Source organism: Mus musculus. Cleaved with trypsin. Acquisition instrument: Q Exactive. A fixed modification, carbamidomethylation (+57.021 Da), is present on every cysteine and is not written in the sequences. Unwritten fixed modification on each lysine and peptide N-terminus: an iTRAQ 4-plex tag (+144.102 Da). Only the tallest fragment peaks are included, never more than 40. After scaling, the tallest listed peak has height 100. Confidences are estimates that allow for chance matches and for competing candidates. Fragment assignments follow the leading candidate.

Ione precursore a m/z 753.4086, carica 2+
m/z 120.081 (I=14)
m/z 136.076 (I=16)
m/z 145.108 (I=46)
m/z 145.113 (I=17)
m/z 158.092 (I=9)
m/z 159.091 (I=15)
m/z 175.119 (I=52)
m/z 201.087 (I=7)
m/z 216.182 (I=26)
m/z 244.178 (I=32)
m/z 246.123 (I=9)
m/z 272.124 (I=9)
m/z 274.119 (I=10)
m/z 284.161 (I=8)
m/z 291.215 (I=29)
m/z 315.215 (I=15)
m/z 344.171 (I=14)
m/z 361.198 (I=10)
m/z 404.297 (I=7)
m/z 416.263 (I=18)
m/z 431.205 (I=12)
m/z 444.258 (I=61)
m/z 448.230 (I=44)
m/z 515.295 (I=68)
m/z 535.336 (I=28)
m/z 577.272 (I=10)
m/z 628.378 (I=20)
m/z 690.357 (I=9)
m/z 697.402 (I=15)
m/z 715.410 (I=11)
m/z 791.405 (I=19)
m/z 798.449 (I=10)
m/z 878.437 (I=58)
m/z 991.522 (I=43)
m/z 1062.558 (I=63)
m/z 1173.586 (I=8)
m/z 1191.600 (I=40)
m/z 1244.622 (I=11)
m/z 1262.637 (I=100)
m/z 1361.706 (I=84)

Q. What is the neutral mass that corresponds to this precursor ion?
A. Using (m/z − 1.00728) × 2, the mass is 1504.803 Da.

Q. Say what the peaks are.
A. y1+ +R (175.119) | y2+ +W (361.198) | y3+ +S (448.230) | y4+ +E (577.272) | y5+ +L (690.357) | y6+ +T (791.405) | y7+ +S (878.437) | y8+ +L (991.522) | y9+ +A (1062.558) | y10+ +E (1191.600) | y11+ +A (1262.637) | b1+ +V (244.178) | b2+ +A (315.215) | b3+ +E (444.258) | b4+ +A (515.295) | b5+ +L (628.378) | b6+ +S (715.410) | y1-NH3+ (158.092) | y2-NH3+ (344.171) | y3-NH3+ (431.205) | y10-H2O+ (1173.586) | y11-H2O+ (1244.622) | b6-H2O+ (697.402) | b7-H2O+ (798.449) | a1+ (216.182) | a3+ (416.263) | int. AE (201.087) | int. SW-CO (246.123) | int. AEA (272.124) | int. SW (274.119) | immonium W (159.091) | intact tag (145.108)

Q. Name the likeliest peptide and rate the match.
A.
* VAEALSTLESWR [99%]

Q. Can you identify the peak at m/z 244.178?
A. m/z 244.178 corresponds to b1+, i.e. the first residue (V), charge 1+.

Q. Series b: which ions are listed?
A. b1, b2, b3, b4, b5 and b6.